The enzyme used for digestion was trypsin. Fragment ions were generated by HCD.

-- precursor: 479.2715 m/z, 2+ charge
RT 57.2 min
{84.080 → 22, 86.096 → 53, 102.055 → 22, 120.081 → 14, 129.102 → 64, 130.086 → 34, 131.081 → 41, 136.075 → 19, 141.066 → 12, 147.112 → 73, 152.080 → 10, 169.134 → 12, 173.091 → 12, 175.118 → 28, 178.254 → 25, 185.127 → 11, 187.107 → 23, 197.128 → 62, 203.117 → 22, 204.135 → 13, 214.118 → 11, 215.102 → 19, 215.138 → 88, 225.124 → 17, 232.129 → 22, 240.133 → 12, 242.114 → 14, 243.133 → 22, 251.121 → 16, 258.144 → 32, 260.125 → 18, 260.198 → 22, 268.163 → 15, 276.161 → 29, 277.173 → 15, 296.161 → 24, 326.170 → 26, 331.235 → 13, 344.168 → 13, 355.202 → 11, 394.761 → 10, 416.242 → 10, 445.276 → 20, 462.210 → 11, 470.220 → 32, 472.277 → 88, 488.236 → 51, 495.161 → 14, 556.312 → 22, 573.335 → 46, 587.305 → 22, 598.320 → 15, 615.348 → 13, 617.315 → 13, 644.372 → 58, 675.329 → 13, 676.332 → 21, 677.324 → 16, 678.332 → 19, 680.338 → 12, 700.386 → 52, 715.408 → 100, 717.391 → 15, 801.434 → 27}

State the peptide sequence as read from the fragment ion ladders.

Precursor m/z = 479.2715, charge = 2+, neutral mass = 956.528 Da.

y-ion series, C-terminus onward, starting at 19.018 (water plus a proton):
y1 147.112: +128.094 = K
y2 260.198: +113.086 = L/I
y3 331.235: +71.037 = A
y4 445.276: +114.041 = N
y5 573.335: +128.059 = Q
y6 644.372: +71.037 = A
y7 715.408: +71.036 = A
Remaining mass between the last y ion and MH+: 242.13 = perhaps E + L/I, or K + N (order unknown)

Together the steps give <gap 242.13>AAQNALK, with each open stretch written as its mass. I and L are not distinguished.

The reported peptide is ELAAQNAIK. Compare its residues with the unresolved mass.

242.13: EL, 242.127 by calculation
Its calculated mass is 956.529 Da, and the precursor gives 956.528.

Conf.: 99%
Explained peaks: 147.112 [y(1)] | 260.198 [y(2)] | 331.235 [y(3)] | 445.276 [y(4)] | 573.335 [y(5)] | 644.372 [y(6)] | 715.408 [y(7)] | 243.133 [b(2)] | 129.102 [y(1)-H2O] | 130.086 [y(1)-NH3] | 556.312 [y(5)-NH3] | 225.124 [b(2)-H2O] | 296.161 [b(3)-H2O] | 680.338 [b(7)-H2O] | 102.055 [a(1)] | 215.138 [a(2)] | 84.080 [K-NH3 immonium] | 86.096 [L/I immonium]